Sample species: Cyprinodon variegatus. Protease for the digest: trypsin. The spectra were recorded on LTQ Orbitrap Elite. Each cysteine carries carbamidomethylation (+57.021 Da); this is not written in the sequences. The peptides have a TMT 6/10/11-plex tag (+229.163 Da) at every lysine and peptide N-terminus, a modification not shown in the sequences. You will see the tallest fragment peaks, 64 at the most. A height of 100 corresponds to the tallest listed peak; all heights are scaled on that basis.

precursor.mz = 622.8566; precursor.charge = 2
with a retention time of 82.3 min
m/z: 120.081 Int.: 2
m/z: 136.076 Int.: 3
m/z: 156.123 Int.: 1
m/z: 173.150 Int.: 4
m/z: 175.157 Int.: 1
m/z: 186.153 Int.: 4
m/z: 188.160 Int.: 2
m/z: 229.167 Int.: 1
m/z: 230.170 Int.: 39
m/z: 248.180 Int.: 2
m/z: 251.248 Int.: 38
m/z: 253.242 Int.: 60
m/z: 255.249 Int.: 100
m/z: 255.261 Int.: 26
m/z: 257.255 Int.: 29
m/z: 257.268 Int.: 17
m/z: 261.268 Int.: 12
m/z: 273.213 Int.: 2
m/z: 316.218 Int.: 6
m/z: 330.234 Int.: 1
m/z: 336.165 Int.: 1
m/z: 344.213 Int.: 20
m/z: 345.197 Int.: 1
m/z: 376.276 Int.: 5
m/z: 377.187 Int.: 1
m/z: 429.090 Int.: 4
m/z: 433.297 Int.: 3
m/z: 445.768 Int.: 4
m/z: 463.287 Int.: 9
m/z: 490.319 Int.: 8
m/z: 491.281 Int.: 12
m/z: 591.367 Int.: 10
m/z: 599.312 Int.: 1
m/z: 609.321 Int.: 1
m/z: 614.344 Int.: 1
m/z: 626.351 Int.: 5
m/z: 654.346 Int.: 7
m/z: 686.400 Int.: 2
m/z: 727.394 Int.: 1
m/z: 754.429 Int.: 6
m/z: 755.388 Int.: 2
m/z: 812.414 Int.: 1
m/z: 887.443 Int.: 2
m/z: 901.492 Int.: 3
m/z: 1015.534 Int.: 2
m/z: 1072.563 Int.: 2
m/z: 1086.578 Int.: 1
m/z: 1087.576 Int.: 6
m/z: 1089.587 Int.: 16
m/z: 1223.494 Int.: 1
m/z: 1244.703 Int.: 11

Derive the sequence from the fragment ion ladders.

The precursor at m/z 622.8566 with charge 2+ has a neutral mass of 1243.699 Da.

Series: y; read from: C-terminus; start: water plus a proton (19.018):
y1 376.276: +357.258 = K(+229.16)
y2 433.297: +57.021 = G
y3 490.319: +57.022 = G
y4 591.367: +101.048 = T
y5 754.429: +163.062 = Y
y6 901.492: +147.063 = F
Difference between MH+ and the last y ion: 343.21 = N with the terminal +229.16

b series, read from the N-terminus, beginning at a proton (1.007):
b1 344.213: +343.206 = N with the terminal +229.16
b2 491.281: +147.068 = F
b3 654.346: +163.065 = Y
b4 755.388: +101.042 = T
b5 812.414: +57.026 = G
Taking water and the last b ion from MH+ leaves 414.28 = a gap that fits G + K(+229.16) (order open)

Record: peptide NFYTGGK, matched; mass 1243.697 Da, calculated.

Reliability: 99%
Peaks accounted for:
| m/z | ion |
|---|---|
| 120.081 | immonium F |
| 136.076 | immonium Y |
| 230.170 | intact tag |
| 316.218 | a1 |
| 344.213 | b1 |
| 376.276 | y1 |
| 433.297 | y2 |
| 463.287 | a2 |
| 490.319 | y3 |
| 491.281 | b2 |
| 591.367 | y4 |
| 614.344 | prec-NH3++ |
| 626.351 | a3 |
| 654.346 | b3 |
| 727.394 | a4 |
| 754.429 | y5 |
| 755.388 | b4 |
| 812.414 | b5 |
| 901.492 | y6 |
| 1244.703 | prec |